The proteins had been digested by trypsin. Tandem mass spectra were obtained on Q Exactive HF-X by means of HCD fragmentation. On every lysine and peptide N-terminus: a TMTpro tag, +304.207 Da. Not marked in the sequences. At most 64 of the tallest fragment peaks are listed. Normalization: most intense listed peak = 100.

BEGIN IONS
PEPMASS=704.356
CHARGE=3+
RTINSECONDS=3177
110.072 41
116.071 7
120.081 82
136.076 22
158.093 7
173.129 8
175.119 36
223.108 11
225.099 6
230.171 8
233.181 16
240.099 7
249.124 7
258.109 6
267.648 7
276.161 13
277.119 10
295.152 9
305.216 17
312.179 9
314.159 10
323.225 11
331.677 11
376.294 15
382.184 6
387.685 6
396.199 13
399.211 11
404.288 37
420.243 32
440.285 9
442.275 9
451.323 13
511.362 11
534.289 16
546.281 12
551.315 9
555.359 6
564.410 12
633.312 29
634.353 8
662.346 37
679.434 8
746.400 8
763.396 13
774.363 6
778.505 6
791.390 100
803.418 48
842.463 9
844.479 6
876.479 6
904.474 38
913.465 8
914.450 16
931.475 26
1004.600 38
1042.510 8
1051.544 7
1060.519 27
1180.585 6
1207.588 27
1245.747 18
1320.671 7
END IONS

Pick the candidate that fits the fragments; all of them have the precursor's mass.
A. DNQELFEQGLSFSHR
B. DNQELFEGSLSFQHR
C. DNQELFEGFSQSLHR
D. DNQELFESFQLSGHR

Candidate A: DNQELFEQGLSFSHR. The b and y ions that match come to 18 for A, 13 for B, 13 for C and 13 for D.

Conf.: 99%
What each peak is: b4 791.390, immonium F 120.081, y7 803.418, immonium H 110.072, b5 904.474, b3 662.346, y1 175.119, b1 420.243, y5 633.312, y9 1060.519, y10 1207.588, y8 931.475, whole tag 305.216, y8-NH3 914.450, b2 534.289, a4 763.396, y4 546.281, y3 399.211, int FE 277.119, y2 312.179, y2-NH3 295.152, y6 746.400, a3 634.353, y9-H2O 1042.510, y8-H2O 913.465, int QE-H2O 240.099, int FE-CO 249.124, b6 1051.544, y1-NH3 158.093, y11 1320.671, y3-NH3 382.184, int QE 258.109, int SH 225.099, a5 876.479, b7 1180.585, b4-NH3 774.363